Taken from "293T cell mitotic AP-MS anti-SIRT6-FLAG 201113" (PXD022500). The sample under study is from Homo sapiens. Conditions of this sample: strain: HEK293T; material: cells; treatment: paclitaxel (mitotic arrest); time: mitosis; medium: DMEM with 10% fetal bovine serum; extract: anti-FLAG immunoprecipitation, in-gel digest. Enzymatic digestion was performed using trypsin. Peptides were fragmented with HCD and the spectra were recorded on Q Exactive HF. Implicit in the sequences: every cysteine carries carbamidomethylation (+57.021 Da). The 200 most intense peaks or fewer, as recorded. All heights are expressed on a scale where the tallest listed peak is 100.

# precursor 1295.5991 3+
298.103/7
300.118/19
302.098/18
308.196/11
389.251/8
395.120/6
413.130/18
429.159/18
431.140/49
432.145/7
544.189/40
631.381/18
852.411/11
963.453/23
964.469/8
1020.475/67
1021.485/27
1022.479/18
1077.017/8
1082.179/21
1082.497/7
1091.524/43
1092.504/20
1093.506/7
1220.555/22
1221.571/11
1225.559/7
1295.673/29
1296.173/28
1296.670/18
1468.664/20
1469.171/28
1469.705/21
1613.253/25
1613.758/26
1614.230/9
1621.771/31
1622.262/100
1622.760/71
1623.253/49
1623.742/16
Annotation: 300.118 [b3] | 302.098 [int. GED] | 308.196 [int. PPL] | 389.251 [y3] | 429.159 [b4] | 431.140 [int. EGED] | 432.145 [int. EGED 13C] | 544.189 [b5] | 631.381 [y5] | 963.453 [y8] | 1020.475 [y9] | 1021.485 [y9 13C] | 1022.479 [y9 13C2] | 1091.524 [y10] | 1220.555 [y11] | 1613.253 [y30-NH3^2+] | 1613.758 [y30-NH3^2+ 13C] | 1621.771 [y30^2+] | 1622.262 [y30^2+ 13C] | 1622.760 [y30^2+ 13C2] | 1623.253 [y30^2+ 13C3]
Peptide: (ac)-AEGEDVPPLPTSSGDGWEKDLEEALEAGGCDLETLR [90%]
PTMs: acetylation on the N-terminus; Monoisotopic mass: 3883.7582 Da; Error: +4.4 ppm; Matched intensity: 70%; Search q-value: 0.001; Source protein: TBC1 domain family member 23 (TBC1D23, Q9NUY8); Protein positions: 2-37; Species: Homo sapiens; Neutral mass: 3883.775 Da; Order not fixed by the main ion series: A1-G3, P7-L25, G29-D31, L32-E33, T34-R36